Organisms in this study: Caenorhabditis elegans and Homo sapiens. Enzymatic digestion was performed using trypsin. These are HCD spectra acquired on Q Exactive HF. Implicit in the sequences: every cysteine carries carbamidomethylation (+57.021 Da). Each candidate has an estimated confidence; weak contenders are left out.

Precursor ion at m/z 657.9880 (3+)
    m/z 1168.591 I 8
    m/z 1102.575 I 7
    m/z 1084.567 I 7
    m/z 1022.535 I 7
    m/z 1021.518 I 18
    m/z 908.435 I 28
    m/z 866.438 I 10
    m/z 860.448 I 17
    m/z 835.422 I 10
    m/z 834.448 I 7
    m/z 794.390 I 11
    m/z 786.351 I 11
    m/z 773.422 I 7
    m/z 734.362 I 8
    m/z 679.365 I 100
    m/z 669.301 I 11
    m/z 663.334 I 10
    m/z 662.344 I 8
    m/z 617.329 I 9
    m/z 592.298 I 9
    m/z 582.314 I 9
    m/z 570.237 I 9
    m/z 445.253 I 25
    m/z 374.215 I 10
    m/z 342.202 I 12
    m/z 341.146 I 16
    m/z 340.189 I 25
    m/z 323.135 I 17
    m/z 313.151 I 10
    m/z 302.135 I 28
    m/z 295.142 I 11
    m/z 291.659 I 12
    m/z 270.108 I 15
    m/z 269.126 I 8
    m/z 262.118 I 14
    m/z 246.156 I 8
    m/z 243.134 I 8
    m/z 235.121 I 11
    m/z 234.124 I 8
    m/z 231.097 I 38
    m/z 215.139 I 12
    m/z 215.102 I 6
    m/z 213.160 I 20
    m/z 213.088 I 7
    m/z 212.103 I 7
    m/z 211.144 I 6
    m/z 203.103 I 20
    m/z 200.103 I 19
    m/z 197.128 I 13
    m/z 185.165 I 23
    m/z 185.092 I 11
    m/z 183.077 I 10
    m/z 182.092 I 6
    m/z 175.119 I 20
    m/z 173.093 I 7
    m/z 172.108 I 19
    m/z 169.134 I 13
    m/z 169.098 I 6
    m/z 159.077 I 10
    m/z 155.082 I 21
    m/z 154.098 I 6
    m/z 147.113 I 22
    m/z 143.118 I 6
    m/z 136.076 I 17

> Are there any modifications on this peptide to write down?
No, none to report.

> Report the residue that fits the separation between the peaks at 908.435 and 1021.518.
Here the gap is 113.083, a match for leucine or isoleucine (L/I) with its residue mass of 113.084.

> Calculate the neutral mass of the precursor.
1970.942 Da, which is the difference m/z − 1.00728 multiplied by 3.

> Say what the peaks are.
175.119 -> y1+, 246.156 -> y2+, 374.215 -> y3+, 445.253 -> y4+, 582.314 -> y5+, 291.659 -> y5++, 679.365 -> y6+, 340.189 -> y6++, 794.390 -> y7+, 908.435 -> y8+, 1021.518 -> y9+, 1168.591 -> y10+, 200.103 -> b2+, 662.344 -> y6-NH3+, 182.092 -> b2-H2O+, 183.077 -> b2-NH3+, 269.126 -> b3-H2O+, 270.108 -> b3-NH3+, 341.146 -> b4-NH3+, 786.351 -> b9-H2O+, 172.108 -> a2+, 159.077 -> int(AS), 185.092 -> int(DP-CO), 213.088 -> int(DP), 234.124 -> int(FN-CO), 235.121 -> int(PH), 262.118 -> int(FN)

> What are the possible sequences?
QASAAGGFNFLNDPHAQAR
Chance of being right: 0.99

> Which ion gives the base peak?
At m/z 679.365: y6+, corresponding to the last 6 residues (PHAQAR), charge 1+.

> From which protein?
Transcription factor unc-37 (unc-37, O02482, Caenorhabditis elegans), residues 252 to 270.

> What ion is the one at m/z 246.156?
Ion: y2+. m/z: 246.156. Corresponds to the last 2 residues (AR), charge 1+.